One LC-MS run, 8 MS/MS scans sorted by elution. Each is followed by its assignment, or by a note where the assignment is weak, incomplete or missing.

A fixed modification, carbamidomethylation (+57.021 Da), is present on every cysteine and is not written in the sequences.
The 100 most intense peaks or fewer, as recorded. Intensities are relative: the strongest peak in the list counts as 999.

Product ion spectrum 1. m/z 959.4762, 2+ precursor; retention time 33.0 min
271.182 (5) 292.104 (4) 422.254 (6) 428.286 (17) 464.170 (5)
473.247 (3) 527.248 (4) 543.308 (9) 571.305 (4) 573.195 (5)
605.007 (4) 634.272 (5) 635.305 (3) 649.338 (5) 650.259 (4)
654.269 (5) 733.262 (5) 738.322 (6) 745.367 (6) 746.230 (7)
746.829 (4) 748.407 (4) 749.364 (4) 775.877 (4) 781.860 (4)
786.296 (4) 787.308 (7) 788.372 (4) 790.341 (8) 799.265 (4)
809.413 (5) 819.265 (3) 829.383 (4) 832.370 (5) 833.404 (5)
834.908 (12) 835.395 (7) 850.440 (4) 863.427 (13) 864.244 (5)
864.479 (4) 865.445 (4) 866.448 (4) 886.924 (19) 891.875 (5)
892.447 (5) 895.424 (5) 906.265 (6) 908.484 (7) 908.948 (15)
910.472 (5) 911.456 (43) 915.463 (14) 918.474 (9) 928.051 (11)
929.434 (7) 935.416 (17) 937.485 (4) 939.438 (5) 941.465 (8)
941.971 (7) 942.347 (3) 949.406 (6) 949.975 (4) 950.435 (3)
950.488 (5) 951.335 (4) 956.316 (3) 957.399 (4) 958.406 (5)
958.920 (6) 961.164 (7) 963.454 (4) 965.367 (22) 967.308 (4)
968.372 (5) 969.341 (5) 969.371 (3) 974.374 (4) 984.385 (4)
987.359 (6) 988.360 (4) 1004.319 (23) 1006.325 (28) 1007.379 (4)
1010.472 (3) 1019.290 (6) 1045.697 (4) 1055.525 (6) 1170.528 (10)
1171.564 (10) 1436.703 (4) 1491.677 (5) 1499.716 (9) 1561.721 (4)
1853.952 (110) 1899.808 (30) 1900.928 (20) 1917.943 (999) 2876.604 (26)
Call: HLVANNVDM(+15.99)VHEDAPLK
Est. probability: 60%
Lower-ranked matches: none in contention
Peak annotations: 428.286 [y(4)] | 543.308 [y(5)] | 635.305 [y(11)++] | 649.338 [b(6)] | 748.407 [b(7)] | 749.364 [y(13)++] | 775.877 [y(14)-H2O++] | 809.413 [y(7)] | 863.427 [b(8)] | 908.484 [y(8)] | 950.488 [prec-H2O++] | 1010.472 [b(9)] | 1055.525 [y(9)] | 1170.528 [y(10)] | 1561.721 [b(14)] | 1917.943 [prec]

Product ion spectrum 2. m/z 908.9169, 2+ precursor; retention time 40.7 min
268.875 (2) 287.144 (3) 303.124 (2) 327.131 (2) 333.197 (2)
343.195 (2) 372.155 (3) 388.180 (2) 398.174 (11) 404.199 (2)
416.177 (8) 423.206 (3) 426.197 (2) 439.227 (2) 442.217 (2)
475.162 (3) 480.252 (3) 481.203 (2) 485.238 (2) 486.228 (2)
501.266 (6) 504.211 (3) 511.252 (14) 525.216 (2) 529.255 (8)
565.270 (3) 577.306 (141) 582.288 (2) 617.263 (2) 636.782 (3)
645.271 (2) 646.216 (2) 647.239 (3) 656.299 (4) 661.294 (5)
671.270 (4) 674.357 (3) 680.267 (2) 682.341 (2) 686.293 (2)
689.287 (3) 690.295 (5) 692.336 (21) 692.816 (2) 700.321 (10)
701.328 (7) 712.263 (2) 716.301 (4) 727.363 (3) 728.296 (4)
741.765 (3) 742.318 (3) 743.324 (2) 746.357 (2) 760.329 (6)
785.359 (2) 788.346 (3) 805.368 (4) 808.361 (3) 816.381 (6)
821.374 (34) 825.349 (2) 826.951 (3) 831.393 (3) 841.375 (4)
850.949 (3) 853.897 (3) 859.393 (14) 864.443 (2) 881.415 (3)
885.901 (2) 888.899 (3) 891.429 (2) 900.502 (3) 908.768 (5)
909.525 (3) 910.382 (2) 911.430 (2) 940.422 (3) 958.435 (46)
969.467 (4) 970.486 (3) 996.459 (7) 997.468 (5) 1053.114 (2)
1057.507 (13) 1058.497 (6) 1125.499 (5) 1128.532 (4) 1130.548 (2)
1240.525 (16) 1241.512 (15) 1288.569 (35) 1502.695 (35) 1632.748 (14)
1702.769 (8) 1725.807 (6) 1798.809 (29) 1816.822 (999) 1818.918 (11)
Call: GGAETLCAVHEDPSFAR
Est. probability: 90%
Lower-ranked matches: none in contention
Modifications: only the fixed ones | Elemental formula: C76H117N23O27S | Mass error: -1.0 ppm | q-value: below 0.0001
Peak annotations: 388.180 [a(5)] | 416.177 [b(5)] | 480.252 [y(4)] | 481.203 [int VHED] | 501.266 [a(6)] | 504.211 [int ETLC] | 511.252 [b(6)-H2O] | 529.255 [b(6)] | 577.306 [y(5)] | 661.294 [a(7)] | 671.270 [b(7)-H2O] | 689.287 [b(7)] | 692.336 [y(6)] | 692.816 [y(12)-NH3++] | 742.318 [b(8)-H2O] | 743.324 [b(8)-H2O isotope] | 760.329 [b(8)] | 816.381 [y(14)++] | 821.374 [y(7)] | 841.375 [b(9)-H2O] | 859.393 [b(9)] | 940.422 [y(8)-H2O] | 958.435 [y(8)] | 996.459 [b(10)] | 997.468 [b(10) isotope] | 1057.507 [y(9)] | 1125.499 [b(11)] | 1128.532 [y(10)] | 1240.525 [b(12)] | 1288.569 [y(11)] | 1502.695 [y(13)] | 1702.769 [y(15)] | 1816.822 [prec]

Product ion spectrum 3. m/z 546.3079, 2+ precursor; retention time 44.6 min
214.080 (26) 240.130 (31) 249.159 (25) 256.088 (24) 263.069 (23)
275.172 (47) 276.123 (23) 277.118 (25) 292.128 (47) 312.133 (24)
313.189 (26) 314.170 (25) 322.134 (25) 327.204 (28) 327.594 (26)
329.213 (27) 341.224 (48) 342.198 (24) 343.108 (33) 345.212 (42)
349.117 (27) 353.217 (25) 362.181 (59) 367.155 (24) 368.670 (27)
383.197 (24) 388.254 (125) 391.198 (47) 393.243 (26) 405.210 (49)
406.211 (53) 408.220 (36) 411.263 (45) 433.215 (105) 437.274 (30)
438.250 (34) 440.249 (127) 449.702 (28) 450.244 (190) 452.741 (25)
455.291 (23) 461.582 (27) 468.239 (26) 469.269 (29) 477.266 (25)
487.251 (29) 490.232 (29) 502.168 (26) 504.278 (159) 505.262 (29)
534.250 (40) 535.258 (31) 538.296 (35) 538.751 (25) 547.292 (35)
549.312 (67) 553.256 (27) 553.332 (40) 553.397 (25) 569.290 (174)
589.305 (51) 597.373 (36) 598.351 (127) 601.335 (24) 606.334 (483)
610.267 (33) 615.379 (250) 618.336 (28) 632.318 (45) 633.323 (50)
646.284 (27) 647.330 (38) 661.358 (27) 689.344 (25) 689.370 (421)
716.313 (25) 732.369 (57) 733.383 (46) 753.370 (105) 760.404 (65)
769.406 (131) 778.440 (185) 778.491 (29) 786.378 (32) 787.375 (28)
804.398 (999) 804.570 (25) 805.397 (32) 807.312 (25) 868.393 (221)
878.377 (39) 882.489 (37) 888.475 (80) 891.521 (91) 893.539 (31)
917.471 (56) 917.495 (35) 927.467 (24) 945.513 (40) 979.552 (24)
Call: AELYQVLQK
Est. probability: 90%
Lower-ranked matches: none in contention
Modifications: none | Elemental formula: C50H82N12O15 | Mass error: -0.9 ppm | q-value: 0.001
Peak annotations: 275.172 [y(2)] | 314.170 [b(3)] | 388.254 [y(3)] | 598.351 [y(5)-NH3] | 615.379 [y(5)] | 778.440 [y(6)] | 891.521 [y(7)] | 945.513 [b(8)]

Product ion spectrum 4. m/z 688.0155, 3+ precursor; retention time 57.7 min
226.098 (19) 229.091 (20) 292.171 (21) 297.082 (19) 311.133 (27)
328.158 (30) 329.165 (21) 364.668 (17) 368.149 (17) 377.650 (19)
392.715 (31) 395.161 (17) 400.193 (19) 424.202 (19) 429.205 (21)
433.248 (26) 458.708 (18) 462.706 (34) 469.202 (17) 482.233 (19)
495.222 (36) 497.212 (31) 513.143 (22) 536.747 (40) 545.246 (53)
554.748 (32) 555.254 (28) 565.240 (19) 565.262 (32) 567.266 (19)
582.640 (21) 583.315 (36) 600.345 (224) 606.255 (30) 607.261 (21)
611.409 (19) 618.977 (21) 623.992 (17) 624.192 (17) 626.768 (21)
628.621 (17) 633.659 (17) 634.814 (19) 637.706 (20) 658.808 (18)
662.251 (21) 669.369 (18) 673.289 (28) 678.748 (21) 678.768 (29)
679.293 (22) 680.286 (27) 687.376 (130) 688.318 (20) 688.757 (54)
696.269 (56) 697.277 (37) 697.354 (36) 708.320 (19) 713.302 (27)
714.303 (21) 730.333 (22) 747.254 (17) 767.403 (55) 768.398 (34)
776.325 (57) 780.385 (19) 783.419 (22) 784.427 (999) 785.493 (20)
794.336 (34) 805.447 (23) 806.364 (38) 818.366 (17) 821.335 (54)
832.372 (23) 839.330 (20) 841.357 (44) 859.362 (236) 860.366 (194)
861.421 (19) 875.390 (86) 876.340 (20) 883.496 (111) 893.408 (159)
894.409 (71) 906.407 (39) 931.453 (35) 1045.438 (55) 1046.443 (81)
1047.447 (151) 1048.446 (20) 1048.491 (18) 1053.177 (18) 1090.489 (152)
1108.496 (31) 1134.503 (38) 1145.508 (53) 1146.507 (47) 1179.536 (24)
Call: SPPYTM(+15.99)TVNTAVPSPTNLR
Est. probability: 90%
Lower-ranked matches: none in contention
Modifications: oxidation on M6 | Elemental formula: C89H144N24O30S | Mass error: +2.2 ppm | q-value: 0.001
Peak annotations: 392.715 [y(7)++] | 433.248 [y(8)-H2O++] | 583.315 [y(5)-NH3] | 600.345 [y(5)] | 606.255 [int PPYTM(+15.99)] | 607.261 [int PPYTM(+15.99) isotope] | 669.369 [y(6)-H2O] | 730.333 [b(7)-CH4SO] | 767.403 [y(7)-NH3] | 776.325 [b(7)-H2O] | 784.427 [y(7)] | 794.336 [b(7)] | 875.390 [b(8)-H2O] | 883.496 [y(8)] | 893.408 [b(8)] | 894.409 [b(8) isotope] | 1090.489 [b(10)-H2O] | 1108.496 [b(10)] | 1179.536 [b(11)]

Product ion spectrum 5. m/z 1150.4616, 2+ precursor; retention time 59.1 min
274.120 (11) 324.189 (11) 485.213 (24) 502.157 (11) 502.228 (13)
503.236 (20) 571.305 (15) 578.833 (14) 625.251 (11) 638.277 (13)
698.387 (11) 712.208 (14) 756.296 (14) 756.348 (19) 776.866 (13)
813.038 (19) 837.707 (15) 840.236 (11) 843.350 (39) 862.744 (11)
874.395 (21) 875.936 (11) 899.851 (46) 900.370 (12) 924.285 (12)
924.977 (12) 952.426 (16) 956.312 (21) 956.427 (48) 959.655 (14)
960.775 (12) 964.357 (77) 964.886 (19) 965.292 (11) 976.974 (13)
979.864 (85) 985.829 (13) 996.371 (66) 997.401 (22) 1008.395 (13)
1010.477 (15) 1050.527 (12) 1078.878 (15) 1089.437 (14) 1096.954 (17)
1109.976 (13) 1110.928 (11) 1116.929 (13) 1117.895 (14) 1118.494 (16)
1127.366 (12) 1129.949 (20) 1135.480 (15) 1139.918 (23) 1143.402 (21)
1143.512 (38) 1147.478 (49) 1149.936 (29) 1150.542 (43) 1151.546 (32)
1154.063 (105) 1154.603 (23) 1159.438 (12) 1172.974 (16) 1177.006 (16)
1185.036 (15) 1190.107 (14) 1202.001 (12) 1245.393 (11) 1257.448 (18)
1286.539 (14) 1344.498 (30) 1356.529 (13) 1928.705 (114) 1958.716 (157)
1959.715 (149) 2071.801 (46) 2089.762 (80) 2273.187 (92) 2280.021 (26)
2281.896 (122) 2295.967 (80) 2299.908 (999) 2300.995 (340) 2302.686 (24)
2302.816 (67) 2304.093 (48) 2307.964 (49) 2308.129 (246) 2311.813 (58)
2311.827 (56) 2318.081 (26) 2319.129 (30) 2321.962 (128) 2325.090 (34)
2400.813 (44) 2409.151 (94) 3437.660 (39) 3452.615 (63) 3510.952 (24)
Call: DLICPDEISTCPDDTTCCK
Est. probability: 90%
Lower-ranked matches: none in contention
Modifications: only the fixed ones | Elemental formula: C90H146N24O38S4 | Mass error: -1.1 ppm | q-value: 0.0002
Peak annotations: 324.189 [b(3)-H2O] | 502.228 [b(4)] | 843.350 [b(7)] | 899.851 [y(15)++] | 956.427 [b(8)] | 979.864 [y(16)++] | 996.371 [y(8)] | 1257.448 [y(10)] | 1286.539 [b(11)-H2O] | 1344.498 [y(11)] | 1958.716 [y(16)] | 1959.715 [y(16) isotope] | 2071.801 [y(17)] | 2299.908 [prec]

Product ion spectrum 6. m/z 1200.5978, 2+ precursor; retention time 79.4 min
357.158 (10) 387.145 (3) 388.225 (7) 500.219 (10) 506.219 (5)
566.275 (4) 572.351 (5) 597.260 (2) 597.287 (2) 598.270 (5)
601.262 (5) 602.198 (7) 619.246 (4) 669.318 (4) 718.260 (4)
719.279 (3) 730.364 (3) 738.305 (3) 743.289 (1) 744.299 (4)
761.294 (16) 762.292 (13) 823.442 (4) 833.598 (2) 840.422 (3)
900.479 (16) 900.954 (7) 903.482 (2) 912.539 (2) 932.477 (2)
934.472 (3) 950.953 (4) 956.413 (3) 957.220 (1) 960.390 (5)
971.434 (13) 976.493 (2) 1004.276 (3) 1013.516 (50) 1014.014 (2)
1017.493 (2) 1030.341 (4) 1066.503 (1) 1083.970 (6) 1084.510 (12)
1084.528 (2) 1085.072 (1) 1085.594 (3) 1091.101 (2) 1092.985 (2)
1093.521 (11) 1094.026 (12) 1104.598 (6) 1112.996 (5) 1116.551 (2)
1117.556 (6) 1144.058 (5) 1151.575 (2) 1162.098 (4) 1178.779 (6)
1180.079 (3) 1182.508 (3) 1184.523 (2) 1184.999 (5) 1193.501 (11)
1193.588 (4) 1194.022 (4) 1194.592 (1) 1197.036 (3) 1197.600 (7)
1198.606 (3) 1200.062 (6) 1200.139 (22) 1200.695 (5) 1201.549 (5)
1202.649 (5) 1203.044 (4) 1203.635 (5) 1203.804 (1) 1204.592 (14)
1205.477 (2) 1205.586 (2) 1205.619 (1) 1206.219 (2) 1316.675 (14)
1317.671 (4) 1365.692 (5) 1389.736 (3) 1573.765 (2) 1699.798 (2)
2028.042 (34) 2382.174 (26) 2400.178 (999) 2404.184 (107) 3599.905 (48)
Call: LTCPECPLLLSVDSNEAIAAAR
Est. probability: 90%
Lower-ranked matches: none in contention
Modifications: only the fixed ones | Elemental formula: C101H170N28O35S2 | Mass error: -0.6 ppm | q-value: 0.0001
Peak annotations: 357.158 [b(3)-H2O] | 388.225 [y(4)] | 572.351 [y(6)] | 601.262 [b(5)] | 743.289 [b(6)-H2O] | 761.294 [b(6)] | 762.292 [b(6) isotope] | 900.479 [y(17)++] | 971.434 [b(8)] | 1013.516 [y(19)++] | 1014.014 [y(19)++ isotope] | 1017.493 [y(10)] | 1066.503 [b(9)-H2O] | 1084.510 [b(9)] | 1084.528 [y(20)-H2O++] | 1093.521 [y(20)++] | 1094.026 [y(20)++ isotope] | 1116.551 [y(11)] | 1144.058 [y(21)++] | 1197.600 [b(10)] | 1198.606 [b(10) isotope] | 1316.675 [y(13)] | 1317.671 [y(13) isotope] | 1365.692 [b(12)-H2O] | 1699.798 [b(15)] | 2400.178 [prec]

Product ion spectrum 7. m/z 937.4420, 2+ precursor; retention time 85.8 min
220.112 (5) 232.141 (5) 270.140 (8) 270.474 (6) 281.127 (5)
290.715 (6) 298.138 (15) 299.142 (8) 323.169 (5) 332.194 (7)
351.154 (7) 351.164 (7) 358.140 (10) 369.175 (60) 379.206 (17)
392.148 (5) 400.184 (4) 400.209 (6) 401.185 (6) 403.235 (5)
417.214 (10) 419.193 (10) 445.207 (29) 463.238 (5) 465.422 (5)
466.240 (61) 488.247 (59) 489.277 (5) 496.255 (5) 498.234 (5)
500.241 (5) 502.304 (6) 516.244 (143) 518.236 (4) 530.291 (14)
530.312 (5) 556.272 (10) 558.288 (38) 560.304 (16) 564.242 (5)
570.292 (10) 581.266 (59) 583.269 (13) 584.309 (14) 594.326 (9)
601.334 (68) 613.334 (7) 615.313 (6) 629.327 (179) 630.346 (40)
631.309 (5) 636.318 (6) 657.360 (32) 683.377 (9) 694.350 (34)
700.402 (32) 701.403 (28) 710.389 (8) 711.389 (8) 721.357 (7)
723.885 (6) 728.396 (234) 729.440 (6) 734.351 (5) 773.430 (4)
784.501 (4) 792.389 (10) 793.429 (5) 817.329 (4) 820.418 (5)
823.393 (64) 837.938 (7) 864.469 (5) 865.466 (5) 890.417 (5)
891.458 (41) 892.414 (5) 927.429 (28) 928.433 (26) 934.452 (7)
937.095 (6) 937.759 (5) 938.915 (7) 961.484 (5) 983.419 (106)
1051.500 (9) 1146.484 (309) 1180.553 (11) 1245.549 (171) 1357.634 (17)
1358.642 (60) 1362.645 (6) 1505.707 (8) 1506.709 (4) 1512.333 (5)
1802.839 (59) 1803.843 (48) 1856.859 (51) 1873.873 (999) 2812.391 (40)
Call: APEAFLVYCEIDSFGR
Est. probability: 99%
Lower-ranked matches: none in contention
Modifications: only the fixed ones | Elemental formula: C85H124N20O26S | Mass error: -1.2 ppm | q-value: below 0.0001
Peak annotations: 232.141 [y(2)] | 270.140 [a(3)] | 298.138 [b(3)] | 332.194 [int AFL] | 351.164 [b(4)-H2O] | 369.175 [b(4)] | 379.206 [y(3)] | 445.207 [int PEAF] | 466.240 [y(4)] | 488.247 [a(5)] | 498.234 [b(5)-H2O] | 516.244 [b(5)] | 558.288 [int PEAFL] | 564.242 [y(5)-NH3] | 581.266 [y(5)] | 601.334 [a(6)] | 629.327 [b(6)] | 657.360 [int PEAFLV] | 694.350 [y(6)] | 700.402 [a(7)] | 701.403 [a(7) isotope] | 710.389 [b(7)-H2O] | 728.396 [b(7)] | 823.393 [y(7)] | 891.458 [b(8)] | 983.419 [y(8)] | 1146.484 [y(9)] | 1245.549 [y(10)] | 1358.642 [y(11)] | 1505.707 [y(12)] | 1506.709 [y(12) isotope] | 1802.839 [y(15)] | 1803.843 [y(15) isotope] | 1873.873 [prec]

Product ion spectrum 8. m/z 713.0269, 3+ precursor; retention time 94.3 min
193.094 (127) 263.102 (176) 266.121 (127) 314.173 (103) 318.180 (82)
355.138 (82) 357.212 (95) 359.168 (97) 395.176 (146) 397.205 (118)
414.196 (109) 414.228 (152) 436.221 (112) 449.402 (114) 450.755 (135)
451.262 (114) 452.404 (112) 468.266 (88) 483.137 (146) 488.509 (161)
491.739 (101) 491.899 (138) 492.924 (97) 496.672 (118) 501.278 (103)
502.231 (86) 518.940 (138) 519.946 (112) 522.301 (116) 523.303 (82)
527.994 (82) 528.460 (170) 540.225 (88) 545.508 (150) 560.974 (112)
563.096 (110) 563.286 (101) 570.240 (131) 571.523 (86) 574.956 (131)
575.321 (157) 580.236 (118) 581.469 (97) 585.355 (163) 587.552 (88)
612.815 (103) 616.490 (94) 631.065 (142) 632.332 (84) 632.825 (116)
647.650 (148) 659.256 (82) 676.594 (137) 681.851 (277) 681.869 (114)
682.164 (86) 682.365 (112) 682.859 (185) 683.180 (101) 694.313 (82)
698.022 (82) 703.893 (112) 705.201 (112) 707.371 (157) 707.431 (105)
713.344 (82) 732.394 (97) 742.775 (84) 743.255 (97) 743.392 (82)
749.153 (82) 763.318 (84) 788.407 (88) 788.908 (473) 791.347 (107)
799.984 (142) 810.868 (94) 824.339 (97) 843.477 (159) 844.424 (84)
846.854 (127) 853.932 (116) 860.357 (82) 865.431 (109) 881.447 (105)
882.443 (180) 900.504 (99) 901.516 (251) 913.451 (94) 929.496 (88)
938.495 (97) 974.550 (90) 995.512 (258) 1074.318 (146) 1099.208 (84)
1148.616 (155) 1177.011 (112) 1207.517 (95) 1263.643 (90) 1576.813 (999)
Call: FDLGQDVVDFTGHALALYR
Est. probability: 99%
Lower-ranked matches: none in contention
Modifications: none | Elemental formula: C98H145N25O29 | Mass error: -2.4 ppm | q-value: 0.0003
Peak annotations: 263.102 [b(2)] | 414.196 [int DLGQ] | 450.755 [y(8)++] | 501.278 [y(9)++] | 522.301 [y(4)] | 523.303 [y(4) isotope] | 632.332 [y(11)++] | 681.851 [y(12)++] | 788.908 [y(14)++] | 843.477 [y(7)] | 844.424 [y(15)-NH3++] | 881.447 [y(16)++] | 900.504 [y(8)] | 995.512 [y(18)++] | 1148.616 [y(10)] | 1263.643 [y(11)] | 1576.813 [y(14)]

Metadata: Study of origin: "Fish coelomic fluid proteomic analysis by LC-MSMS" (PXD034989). Protease used: trypsin. For these measurements the instrument was timsTOF Pro.